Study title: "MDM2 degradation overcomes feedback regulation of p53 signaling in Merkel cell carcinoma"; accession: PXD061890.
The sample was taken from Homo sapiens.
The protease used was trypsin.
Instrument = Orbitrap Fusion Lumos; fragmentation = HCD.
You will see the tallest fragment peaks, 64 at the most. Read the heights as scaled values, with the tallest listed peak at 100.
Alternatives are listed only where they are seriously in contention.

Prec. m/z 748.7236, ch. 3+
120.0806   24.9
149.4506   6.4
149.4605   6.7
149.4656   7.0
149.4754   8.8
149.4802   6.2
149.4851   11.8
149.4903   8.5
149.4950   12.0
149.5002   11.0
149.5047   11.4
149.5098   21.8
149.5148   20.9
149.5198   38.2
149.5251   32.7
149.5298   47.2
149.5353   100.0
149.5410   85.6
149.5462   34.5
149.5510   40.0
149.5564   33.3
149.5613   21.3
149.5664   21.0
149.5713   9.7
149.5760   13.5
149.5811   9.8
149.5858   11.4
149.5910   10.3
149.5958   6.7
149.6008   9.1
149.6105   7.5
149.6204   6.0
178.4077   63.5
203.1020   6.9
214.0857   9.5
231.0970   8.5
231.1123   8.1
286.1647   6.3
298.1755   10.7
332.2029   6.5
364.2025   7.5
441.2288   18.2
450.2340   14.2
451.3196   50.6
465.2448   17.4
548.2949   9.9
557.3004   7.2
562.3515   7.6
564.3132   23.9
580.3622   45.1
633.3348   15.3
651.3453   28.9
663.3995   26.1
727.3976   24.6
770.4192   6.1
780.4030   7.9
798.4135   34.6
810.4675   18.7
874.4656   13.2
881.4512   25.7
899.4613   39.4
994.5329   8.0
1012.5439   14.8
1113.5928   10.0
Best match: [TMTpro]-C[Carbamidomethyl]VSFTLTEQFM[Oxidation]EK[TMTpro]
Certainty: 0.99
Modifications: a TMTpro tag on the N-terminus, carbamidomethylation on C1, oxidation on M11 and a TMTpro tag on K13; Precursor mass error: +1.2 ppm; Explained intensity: 35%; Bonds covered: 11 of 12; Protein match: Claudin domain-containing protein 1 (CLDND1, Q9NY35); Protein positions: 106-118; Species: Homo sapiens; Order not fixed by the main ion series: E8-Q9
Assignments:
120.0806   24.9 (imm. F)
149.4506   6.4 (unassigned)
149.4605   6.7 (unassigned)
149.4656   7.0 (unassigned)
149.4754   8.8 (unassigned)
149.4802   6.2 (unassigned)
149.4851   11.8 (unassigned)
149.4903   8.5 (unassigned)
149.4950   12.0 (unassigned)
149.5002   11.0 (unassigned)
149.5047   11.4 (unassigned)
149.5098   21.8 (unassigned)
149.5148   20.9 (unassigned)
149.5198   38.2 (unassigned)
149.5251   32.7 (unassigned)
149.5298   47.2 (unassigned)
149.5353   100.0 (unassigned)
149.5410   85.6 (unassigned)
149.5462   34.5 (unassigned)
149.5510   40.0 (unassigned)
149.5564   33.3 (unassigned)
149.5613   21.3 (unassigned)
149.5664   21.0 (unassigned)
149.5713   9.7 (unassigned)
149.5760   13.5 (unassigned)
149.5811   9.8 (unassigned)
149.5858   11.4 (unassigned)
149.5910   10.3 (unassigned)
149.5958   6.7 (unassigned)
149.6008   9.1 (unassigned)
149.6105   7.5 (unassigned)
149.6204   6.0 (unassigned)
178.4077   63.5 (unassigned)
203.1020   6.9 (unassigned)
214.0857   9.5 (unassigned)
231.0970   8.5 (unassigned)
231.1123   8.1 (unassigned)
286.1647   6.3 (unassigned)
298.1755   10.7 (unassigned)
332.2029   6.5 (y3-64(2+))
364.2025   7.5 (y3(2+))
441.2288   18.2 (unassigned)
450.2340   14.2 (unassigned)
451.3196   50.6 (y1)
465.2448   17.4 (b1)
548.2949   9.9 (unassigned)
557.3004   7.2 (unassigned)
562.3515   7.6 (y2-18)
564.3132   23.9 (b2)
580.3622   45.1 (y2)
633.3348   15.3 (b3-18)
651.3453   28.9 (b3)
663.3995   26.1 (y3-64)
727.3976   24.6 (y3)
770.4192   6.1 (a4)
780.4030   7.9 (b4-18)
798.4135   34.6 (b4)
810.4675   18.7 (y4-64)
874.4656   13.2 (y4)
881.4512   25.7 (b5-18)
899.4613   39.4 (b5)
994.5329   8.0 (b6-18)
1012.5439   14.8 (b6)
1113.5928   10.0 (b7)